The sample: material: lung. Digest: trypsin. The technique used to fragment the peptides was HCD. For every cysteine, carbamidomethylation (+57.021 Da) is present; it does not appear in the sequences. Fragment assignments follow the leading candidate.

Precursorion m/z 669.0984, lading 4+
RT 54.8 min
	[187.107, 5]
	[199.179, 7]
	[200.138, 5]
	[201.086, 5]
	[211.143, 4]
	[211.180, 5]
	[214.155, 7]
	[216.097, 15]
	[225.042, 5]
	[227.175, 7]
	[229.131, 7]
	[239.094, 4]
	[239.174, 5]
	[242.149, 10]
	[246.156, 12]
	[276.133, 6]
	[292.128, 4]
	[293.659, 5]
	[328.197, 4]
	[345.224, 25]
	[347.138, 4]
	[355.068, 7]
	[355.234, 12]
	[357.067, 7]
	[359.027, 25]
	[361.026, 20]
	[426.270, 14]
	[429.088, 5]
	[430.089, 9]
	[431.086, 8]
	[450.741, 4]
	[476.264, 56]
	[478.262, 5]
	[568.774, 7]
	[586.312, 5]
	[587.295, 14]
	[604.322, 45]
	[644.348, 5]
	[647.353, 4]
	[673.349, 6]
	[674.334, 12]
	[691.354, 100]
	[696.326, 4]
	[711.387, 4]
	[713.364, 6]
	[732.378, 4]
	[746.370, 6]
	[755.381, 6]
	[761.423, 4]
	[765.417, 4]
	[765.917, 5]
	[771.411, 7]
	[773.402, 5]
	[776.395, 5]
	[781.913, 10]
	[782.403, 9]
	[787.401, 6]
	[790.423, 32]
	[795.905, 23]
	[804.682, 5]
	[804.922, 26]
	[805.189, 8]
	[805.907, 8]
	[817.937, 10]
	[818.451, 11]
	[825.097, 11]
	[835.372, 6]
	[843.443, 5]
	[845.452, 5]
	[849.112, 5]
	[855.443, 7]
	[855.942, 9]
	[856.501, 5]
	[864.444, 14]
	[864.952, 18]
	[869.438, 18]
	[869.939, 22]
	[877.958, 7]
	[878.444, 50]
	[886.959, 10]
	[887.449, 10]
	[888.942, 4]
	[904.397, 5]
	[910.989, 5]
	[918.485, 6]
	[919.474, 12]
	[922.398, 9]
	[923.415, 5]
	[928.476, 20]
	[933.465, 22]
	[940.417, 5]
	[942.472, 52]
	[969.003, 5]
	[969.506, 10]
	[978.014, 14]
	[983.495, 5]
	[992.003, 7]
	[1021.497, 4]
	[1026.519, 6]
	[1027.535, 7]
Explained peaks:
246.156: y2
345.224: y3
476.264: y4
604.322: y5
691.354: y6
790.423: y7
918.485: y8
817.937: y14 2+
910.989: y16 2+
825.097: y21 3+
201.086: b2
940.417: b8
755.381: b13 2+
878.444: b15 2+
942.472: b16 2+
992.003: b17 2+
229.131: y2-NH3
328.197: y3-NH3
587.295: y5-NH3
673.349: y6-H2O
674.334: y6-NH3
773.402: y7-NH3
450.741: y8-H2O 2+
835.372: b7-H2O
922.398: b8-H2O
746.370: b13-H2O 2+
795.905: b14-H2O 2+
869.438: b15-H2O 2+
869.939: b15-NH3 2+
933.465: b16-H2O 2+
983.495: b17-NH3 2+
1026.519: b18-H2O 2+
187.107: internal-SV
216.097: internal-SQ
276.133: internal-FQ
347.138: internal-SQM
First choice: EAFDRSFSVNLRSVFQVSQMVAR
P(correct): 90%
Monoisotopic mass: 2672.3493 Da; Precursor mass error: +5.7 ppm; Explained intensity: 55%; Bond coverage: 12 of 22; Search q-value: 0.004; Precursor neutral mass: 2672.364 Da; Order not fixed by the main ion series: E1-A2, F3-F7, N10-S13, V14-F15, A22-R23